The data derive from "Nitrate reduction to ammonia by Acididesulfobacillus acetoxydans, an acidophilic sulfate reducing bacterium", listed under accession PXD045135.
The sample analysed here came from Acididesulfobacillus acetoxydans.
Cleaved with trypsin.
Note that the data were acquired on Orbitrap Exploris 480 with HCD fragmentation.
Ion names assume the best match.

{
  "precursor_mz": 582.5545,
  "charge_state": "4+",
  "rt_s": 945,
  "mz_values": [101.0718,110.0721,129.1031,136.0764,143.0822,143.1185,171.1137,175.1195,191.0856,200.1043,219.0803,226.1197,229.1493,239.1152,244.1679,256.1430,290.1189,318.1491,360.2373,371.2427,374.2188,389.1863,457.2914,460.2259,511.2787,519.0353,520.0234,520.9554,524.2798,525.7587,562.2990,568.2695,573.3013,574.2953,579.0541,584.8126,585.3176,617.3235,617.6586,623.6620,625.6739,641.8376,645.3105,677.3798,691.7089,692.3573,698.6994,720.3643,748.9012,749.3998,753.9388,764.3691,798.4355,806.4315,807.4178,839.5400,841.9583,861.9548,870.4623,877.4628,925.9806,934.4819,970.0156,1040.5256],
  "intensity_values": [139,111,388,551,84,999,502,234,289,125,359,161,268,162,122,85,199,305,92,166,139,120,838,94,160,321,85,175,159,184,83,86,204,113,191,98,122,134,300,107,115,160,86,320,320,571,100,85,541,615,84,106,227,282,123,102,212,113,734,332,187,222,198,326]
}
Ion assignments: 175.1195 [y1 +R], 360.2373 [y3 +GK], 457.2914 [y4 +P], 229.1493 [y4(2+)], 677.3798 [y6 +GY], 806.4315 [y7 +E], 877.4628 [y8 +A], 1040.5256 [y9 +Y], 584.8126 [y10(2+) +K], 641.8376 [y11(2+) +N], 692.3573 [y12(2+) +T], 748.9012 [y13(2+) +L], 798.4355 [y14(2+) +V], 841.9583 [y15(2+) +S], 870.4623 [y16(2+) +G], 934.4819 [y17(2+) +Q], 970.0156 [y18(2+) +A], 171.1137 [b2 +AV], 318.1491 [b3 +M[Oxidation]], 389.1863 [b4 +A], 460.2259 [b5 +A], 645.3105 [b7 +QG], 861.9548 [y16-NH3(2+)], 925.9806 [y17-NH3(2+)], 143.1185 [a2], 143.0822 [int. AA], 191.0856 [int. M[Oxidation]A-CO], 200.1043 [int. AQ], 219.0803 [int. M[Oxidation]A], 290.1189 [int. M[Oxidation]AA], 101.0718 [imm Q], 136.0764 [imm Y], 585.3176 [y10(2+) 13C], 749.3998 [y13(2+) 13C]
Shortlist:
1. AVM[Oxidation]AAQGSVLTNKYAEGYPGKR - almost certain
PTMs: oxidation on M3; Error: +6.4 ppm; Cleavages seen: 18 of 21; From protein: Serine hydroxymethyltransferase (glyA, A0A8S0W6D0); Protein positions: 42-63